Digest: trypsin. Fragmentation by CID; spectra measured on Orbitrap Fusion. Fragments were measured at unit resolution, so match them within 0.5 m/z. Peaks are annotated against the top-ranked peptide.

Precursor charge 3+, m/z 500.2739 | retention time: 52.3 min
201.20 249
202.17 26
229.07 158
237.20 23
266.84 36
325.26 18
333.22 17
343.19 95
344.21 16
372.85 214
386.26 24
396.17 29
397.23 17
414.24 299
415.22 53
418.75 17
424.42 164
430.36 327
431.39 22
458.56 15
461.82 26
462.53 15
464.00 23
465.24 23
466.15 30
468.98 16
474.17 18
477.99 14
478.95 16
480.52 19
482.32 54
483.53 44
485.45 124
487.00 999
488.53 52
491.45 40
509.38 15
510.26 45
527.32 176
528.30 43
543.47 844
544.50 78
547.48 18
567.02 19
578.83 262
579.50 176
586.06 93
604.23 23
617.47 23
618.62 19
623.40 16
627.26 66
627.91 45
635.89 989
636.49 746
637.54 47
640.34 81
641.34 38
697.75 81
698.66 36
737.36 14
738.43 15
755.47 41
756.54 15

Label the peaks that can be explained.
y(7)^2 at 372.85 | y(8)^2 +D at 430.36 | y(9)^2 +L at 487.00 | y(10)^2 +L at 543.47 | y(11)^2 +A at 578.83 | y(12)^2 +N at 635.89 | y(12)^3 at 424.42 | b(2) +DI at 229.07 | b(3) +N at 343.19 | b(4) +A at 414.24 | b(5) +L at 527.32 | b(6) +L at 640.34 | b(7) +D at 755.47 | b(4)-18 at 396.17 | b(5)-17 at 510.26 | a(2) at 201.20 | b(4) M+1 at 415.22 | b(5) M+1 at 528.30 | b(6) M+1 at 641.34 | b(7) M+1 at 756.54

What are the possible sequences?
DINALLDPDAKSAR (99%)

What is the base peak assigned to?
m/z 487.00 corresponds to y(9)^2, i.e. the last 9 residues (LDPDAKSAR), charge 2+.

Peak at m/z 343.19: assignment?
That peak, m/z 343.19, is b(3): the first 3 residues (DIN), charge 1+.

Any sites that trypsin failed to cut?
Uncut after K11; total 1.